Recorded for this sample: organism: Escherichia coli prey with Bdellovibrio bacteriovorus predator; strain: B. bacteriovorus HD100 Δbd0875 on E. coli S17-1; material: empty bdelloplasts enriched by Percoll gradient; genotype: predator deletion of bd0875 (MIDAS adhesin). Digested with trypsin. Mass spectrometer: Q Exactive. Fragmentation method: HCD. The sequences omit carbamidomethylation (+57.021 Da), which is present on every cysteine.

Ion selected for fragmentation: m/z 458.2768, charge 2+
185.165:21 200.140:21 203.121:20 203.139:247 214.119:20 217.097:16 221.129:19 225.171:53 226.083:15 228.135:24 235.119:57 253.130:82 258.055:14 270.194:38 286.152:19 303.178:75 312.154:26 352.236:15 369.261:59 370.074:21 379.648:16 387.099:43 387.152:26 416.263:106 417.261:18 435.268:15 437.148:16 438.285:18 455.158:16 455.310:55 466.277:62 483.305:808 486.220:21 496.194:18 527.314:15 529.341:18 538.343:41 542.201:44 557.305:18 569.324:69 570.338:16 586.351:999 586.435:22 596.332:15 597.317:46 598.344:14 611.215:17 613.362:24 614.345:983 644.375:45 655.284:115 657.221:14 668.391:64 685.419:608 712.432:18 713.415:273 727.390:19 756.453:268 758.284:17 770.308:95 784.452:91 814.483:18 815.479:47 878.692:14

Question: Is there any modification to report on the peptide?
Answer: No modifications to list.

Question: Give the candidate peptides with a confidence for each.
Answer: RIVNMVAL [confident]

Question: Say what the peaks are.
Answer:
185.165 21 unknown
200.140 21 unknown
203.121 20 unknown
203.139 247 y2
214.119 20 VN internal
217.097 16 unknown
221.129 19 unknown
225.171 53 unknown
226.083 15 unknown
228.135 24 unknown
235.119 57 unknown
253.130 82 unknown
258.055 14 unknown
270.194 38 b2
286.152 19 unknown
303.178 75 unknown
312.154 26 unknown
352.236 15 b3-NH3
369.261 59 b3
370.074 21 unknown
379.648 16 unknown
387.099 43 unknown
387.152 26 unknown
416.263 106 unknown
417.261 18 unknown
435.268 15 unknown
437.148 16 unknown
438.285 18 unknown
455.158 16 unknown
455.310 55 a4
466.277 62 b4-NH3
483.305 808 b4
486.220 21 unknown
496.194 18 unknown
527.314 15 unknown
529.341 18 unknown
538.343 41 unknown
542.201 44 unknown
557.305 18 unknown
569.324 69 unknown
570.338 16 unknown
586.351 999 a5
586.435 22 unknown
596.332 15 b5-H2O
597.317 46 b5-NH3
598.344 14 unknown
611.215 17 unknown
613.362 24 unknown
614.345 983 b5
644.375 45 unknown
655.284 115 unknown
657.221 14 unknown
668.391 64 unknown
685.419 608 a6
712.432 18 unknown
713.415 273 b6
727.390 19 unknown
756.453 268 a7
758.284 17 unknown
770.308 95 unknown
784.452 91 b7
814.483 18 unknown
815.479 47 unknown
878.692 14 unknown